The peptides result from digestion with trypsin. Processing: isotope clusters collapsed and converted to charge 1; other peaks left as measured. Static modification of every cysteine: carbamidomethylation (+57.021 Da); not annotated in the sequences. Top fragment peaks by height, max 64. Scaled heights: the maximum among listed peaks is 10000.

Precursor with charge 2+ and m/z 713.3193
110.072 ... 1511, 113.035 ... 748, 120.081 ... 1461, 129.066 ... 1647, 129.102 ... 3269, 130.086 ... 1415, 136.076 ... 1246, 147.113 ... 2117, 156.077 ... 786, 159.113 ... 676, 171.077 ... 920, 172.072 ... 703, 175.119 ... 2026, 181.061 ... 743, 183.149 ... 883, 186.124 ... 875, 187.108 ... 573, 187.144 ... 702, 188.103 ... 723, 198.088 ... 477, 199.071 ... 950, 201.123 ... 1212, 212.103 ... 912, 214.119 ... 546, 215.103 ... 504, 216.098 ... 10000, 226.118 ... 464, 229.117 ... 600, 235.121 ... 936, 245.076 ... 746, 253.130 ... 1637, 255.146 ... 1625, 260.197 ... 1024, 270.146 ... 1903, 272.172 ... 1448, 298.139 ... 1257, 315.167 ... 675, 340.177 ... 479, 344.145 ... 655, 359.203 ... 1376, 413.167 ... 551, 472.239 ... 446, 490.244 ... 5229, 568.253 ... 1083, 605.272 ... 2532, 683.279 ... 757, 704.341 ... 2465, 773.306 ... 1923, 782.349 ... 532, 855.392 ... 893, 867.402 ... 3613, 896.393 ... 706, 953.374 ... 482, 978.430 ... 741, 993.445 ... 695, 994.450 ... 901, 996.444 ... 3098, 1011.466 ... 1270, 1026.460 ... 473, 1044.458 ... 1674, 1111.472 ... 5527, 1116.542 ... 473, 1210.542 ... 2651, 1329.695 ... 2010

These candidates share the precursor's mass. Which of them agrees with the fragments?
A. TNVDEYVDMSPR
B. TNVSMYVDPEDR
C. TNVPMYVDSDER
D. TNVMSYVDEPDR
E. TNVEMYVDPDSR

Chosen: A (TNVDEYVDMSPR).

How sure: 0.99
Peak annotations: y1 (175.12), y2 (272.17), y3 (359.20), y4 (490.24), y5 (605.27), y6 (704.34), y7 (867.40), y8 (996.44), y9 (1111.47), y10 (1210.54), b2 (216.10), b3 (315.17), y2-NH3 (255.15), y4-H2O (472.24), y8-H2O (978.43), b2-H2O (198.09), b2-NH3 (199.07), b3-NH3 (298.14), b4-NH3 (413.17), a2 (188.10), internal NV-CO (186.12), internal VD-CO (187.11), internal NV (214.12), internal VD (215.10), internal DE (245.08), internal VDE (344.15), Y immonium (136.08)